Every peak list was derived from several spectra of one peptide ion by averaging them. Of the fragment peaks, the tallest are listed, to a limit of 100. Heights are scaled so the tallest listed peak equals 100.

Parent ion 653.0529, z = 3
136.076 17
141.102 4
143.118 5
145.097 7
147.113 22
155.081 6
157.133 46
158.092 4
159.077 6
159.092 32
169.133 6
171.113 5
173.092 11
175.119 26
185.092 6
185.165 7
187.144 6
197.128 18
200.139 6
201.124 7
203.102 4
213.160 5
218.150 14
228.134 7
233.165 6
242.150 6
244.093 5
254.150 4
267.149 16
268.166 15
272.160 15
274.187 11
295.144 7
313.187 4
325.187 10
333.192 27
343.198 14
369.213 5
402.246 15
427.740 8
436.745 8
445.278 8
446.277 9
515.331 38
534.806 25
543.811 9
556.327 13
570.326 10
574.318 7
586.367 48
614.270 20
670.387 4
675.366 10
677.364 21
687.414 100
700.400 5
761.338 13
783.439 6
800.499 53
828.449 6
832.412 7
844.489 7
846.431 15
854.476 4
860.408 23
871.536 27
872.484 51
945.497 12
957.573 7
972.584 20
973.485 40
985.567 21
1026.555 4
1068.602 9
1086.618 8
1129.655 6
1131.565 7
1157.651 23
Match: VLRTETTALTAITALQVR
Certainty: confident
Mods: none
Theoretical neutral mass: 1956.1368 Da
Explained intensity: 54%
Backbone bonds with an ion: 12 of 17
From protein: Ribosomal RNA small subunit methyltransferase E (rsmE, P0AGL7)
Location: 221-238
Fragment matches: 175.119 = y1; 274.187 = y2; 402.246 = y3; 515.331 = y4; 586.367 = y5; 687.414 = y6; 800.499 = y7; 871.536 = y8; 972.584 = y9; 213.160 = b2; 700.400 = b6; 872.484 = b8; 436.745 = b8^2; 985.567 = b9; 1086.618 = b10; 543.811 = b10^2; 1157.651 = b11; 158.092 = y1-NH3; 670.387 = y6-NH3; 783.439 = b7-H2O; 854.476 = b8-H2O; 427.740 = b8-H2O^2; 1068.602 = b10-H2O; 534.806 = b10-H2O^2; 570.326 = b11-H2O^2; 185.165 = a2; 844.489 = a8; 957.573 = a9; 1129.655 = a11; 145.097 = int. TA-CO; 155.081 = int. TA-H2O; 173.092 = int. TA; 185.092 = int. TT-H2O; 200.139 = int. QV-CO; 203.102 = int. TT; 228.134 = int. QV; 242.150 = int. LQ; 313.187 = int. ALQ

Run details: Derived from Escherichia coli. Method used for fragmentation: HCD.